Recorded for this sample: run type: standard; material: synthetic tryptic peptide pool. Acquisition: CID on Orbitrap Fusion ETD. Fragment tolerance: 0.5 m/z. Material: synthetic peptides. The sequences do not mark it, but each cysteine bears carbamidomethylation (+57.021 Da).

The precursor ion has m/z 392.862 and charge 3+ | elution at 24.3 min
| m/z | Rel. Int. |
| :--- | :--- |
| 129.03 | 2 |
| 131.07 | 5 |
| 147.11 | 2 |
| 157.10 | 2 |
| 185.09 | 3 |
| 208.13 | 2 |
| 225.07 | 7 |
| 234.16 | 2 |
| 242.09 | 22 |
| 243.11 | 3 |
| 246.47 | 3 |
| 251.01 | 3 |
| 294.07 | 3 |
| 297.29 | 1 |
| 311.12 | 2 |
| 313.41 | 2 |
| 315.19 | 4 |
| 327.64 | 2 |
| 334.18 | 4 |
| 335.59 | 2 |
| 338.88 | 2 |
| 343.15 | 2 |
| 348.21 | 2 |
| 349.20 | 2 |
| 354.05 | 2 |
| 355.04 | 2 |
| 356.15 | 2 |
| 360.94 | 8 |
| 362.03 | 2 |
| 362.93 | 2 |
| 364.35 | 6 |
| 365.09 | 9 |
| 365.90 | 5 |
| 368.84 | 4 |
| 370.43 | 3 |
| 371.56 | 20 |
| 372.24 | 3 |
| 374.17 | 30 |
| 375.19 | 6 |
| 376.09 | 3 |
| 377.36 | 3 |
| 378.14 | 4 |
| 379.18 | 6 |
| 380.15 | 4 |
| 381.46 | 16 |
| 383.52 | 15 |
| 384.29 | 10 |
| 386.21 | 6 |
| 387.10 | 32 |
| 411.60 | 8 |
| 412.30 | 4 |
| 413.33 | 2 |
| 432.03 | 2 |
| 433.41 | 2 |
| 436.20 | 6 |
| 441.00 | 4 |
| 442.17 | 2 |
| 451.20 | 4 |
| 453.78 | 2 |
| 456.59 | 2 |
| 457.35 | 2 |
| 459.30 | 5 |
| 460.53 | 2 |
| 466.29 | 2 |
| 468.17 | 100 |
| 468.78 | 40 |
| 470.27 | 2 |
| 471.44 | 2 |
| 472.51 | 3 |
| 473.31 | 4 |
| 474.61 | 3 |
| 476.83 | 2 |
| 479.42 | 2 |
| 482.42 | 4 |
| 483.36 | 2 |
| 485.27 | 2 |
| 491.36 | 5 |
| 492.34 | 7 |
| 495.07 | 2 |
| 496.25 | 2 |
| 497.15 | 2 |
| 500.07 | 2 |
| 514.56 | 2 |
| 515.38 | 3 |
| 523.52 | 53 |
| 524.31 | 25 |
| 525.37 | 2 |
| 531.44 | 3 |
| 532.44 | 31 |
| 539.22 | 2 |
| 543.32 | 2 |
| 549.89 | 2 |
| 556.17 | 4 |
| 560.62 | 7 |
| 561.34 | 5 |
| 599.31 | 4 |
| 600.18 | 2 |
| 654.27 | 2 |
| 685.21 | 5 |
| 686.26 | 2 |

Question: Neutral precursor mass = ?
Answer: 1175.564 Da; that is (m/z − 1.00728) times 3.

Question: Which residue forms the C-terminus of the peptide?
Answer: Lysine, symbol K.

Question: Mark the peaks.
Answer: y2 +M[Oxidation]K 294.07, y4 +DF 556.17, y5 +E 685.21, y6++ +H 411.60, y7++ +I 468.17, y8++ +Q 532.44, b2 +LQ 242.09, b4 +IH 492.34, precursor-H2O+++ 387.10, y5 isotope 686.26

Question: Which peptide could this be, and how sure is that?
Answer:
#1 LQIHEDFM[Oxidation]K 0.99

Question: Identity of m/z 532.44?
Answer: That peak, m/z 532.44, is y8++: the last 8 residues (QIHEDFMK), charge 2+.

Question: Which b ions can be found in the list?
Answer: b2 and b4.